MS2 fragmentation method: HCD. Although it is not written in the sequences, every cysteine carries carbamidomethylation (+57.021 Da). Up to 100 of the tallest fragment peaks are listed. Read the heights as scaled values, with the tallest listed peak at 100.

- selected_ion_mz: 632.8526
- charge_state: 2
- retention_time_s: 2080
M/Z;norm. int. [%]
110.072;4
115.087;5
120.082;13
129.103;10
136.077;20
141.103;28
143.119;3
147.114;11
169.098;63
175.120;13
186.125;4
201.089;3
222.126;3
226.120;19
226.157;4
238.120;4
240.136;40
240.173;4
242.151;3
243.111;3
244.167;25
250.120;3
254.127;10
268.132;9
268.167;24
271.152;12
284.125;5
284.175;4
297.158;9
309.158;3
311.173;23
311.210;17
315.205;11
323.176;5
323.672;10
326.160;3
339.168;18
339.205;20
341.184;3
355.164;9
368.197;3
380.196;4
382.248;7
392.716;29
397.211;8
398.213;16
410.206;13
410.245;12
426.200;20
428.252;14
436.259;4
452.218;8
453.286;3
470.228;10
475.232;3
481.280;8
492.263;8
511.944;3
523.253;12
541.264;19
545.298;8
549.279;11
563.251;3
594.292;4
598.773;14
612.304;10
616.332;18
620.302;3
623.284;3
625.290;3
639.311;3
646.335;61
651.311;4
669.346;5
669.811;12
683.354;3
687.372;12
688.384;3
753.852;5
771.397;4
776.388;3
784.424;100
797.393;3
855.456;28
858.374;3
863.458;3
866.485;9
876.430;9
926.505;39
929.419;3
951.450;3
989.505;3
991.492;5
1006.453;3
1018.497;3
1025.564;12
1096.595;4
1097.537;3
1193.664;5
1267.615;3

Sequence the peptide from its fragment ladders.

The neutral mass is 1263.691 Da for the 2+ precursor at m/z 632.8526.

y-ion ladder, read starting at the C-terminus, from H2O plus a proton (19.018):
y1 147.114: +128.096 = K
y2 244.167: +97.053 = P
y3 315.205: +71.038 = A
y5 545.298: +230.093 = possibly E + T, or M + V
y6 616.332: +71.034 = A
y7 687.372: +71.040 = A
y8 784.424: +97.052 = P
y9 855.456: +71.032 = A
y10 926.505: +71.049 = A
y11 1025.564: +99.059 = V
y12 1096.595: +71.031 = A
y13 1193.664: +97.069 = P
From the final y ion to the full peptide (MH+): 71.03 = A

In the b series, reading runs from the N-terminus and begins at a proton (1.007):
b2 169.098: +168.091 = possibly A + P
b3 240.136: +71.038 = A
b4 339.205: +99.069 = V
b5 410.245: +71.040 = A
b6 481.280: +71.035 = A

From these steps alone: APAVAAPAA(230.093 Da)APK.

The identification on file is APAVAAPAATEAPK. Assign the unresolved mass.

230.093 = TE (calculated 230.090)
Peptide mass: 1263.682 Da (calculated).

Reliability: 99%
Fragment annotation:
| m/z | ion |
|---|---|
| 147.114 | y1 +K |
| 244.167 | y2 +P |
| 315.205 | y3 +A |
| 545.298 | y5 +TE |
| 616.332 | y6 +A |
| 687.372 | y7 +A |
| 784.424 | y8 +P |
| 392.716 | y8^2 |
| 855.456 | y9 +A |
| 926.505 | y10 +A |
| 1025.564 | y11 +V |
| 1096.595 | y12 +A |
| 1193.664 | y13 +P |
| 169.098 | b2 +AP |
| 240.136 | b3 +A |
| 339.205 | b4 +V |
| 410.245 | b5 +A |
| 481.280 | b6 +A |
| 129.103 | y1-H2O |
| 226.157 | y2-H2O |
| 222.126 | b3-H2O |
| 141.103 | a2 |
| 311.210 | a4 |
| 382.248 | a5 |
| 453.286 | a6 |
| 201.089 | int. EA |
| 242.151 | int. AVA |
| 268.167 | int. PAV |
| 311.173 | int. AAPA |
| 341.184 | int. PAAT |
| 470.228 | int. PAATE |
| 541.264 | int. PAATEA |